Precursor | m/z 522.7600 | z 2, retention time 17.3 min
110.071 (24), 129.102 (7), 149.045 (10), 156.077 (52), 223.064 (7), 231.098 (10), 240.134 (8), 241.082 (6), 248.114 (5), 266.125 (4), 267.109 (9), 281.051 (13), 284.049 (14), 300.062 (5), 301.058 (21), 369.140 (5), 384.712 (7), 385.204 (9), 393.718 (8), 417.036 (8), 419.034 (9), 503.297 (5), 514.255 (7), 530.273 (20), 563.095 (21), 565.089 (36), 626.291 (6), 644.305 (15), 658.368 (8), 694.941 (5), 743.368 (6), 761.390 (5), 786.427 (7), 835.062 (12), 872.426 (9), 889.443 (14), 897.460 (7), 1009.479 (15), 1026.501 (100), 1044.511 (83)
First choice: EEQKFVQH
Confidence in the match: confident
Could also be: none close
Calculated mass: 1043.5036 Da | Error: +1.8 ppm | Backbone bonds with an ion: 5 of 7 | Protein: Asialoglycoprotein receptor 1 (ASGR1, P07306) | Location: 196-203 | Taxon: Homo sapiens | Order taken from the database: F5-V6
Ions assigned: y1 (156.077), y4 (530.273), y5 (658.368), y6 (786.427), y6²⁺ (393.718), b6 (761.390), b7 (889.443), y2-H2O (266.125), y2-NH3 (267.109), y6-NH3²⁺ (385.204), y7-H2O (897.460), b2-H2O (241.082), b3-H2O (369.140), b5-H2O (644.305), b6-H2O (743.368), a2 (231.098), p (1044.511), int. QKFV (503.297), imm. H (110.071)

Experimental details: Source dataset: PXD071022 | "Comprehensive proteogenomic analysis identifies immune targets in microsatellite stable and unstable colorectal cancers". The biological material was derived from Homo sapiens. Sample conditions: material: primary tumor tissue (large intestine); clinical group: colorectal adenocarcinoma; extract: HLA class I peptides (W6/32 immunoprecipitation). The spectra come from peptides that were not subjected to protease digestion. Instrument = Orbitrap Ascend.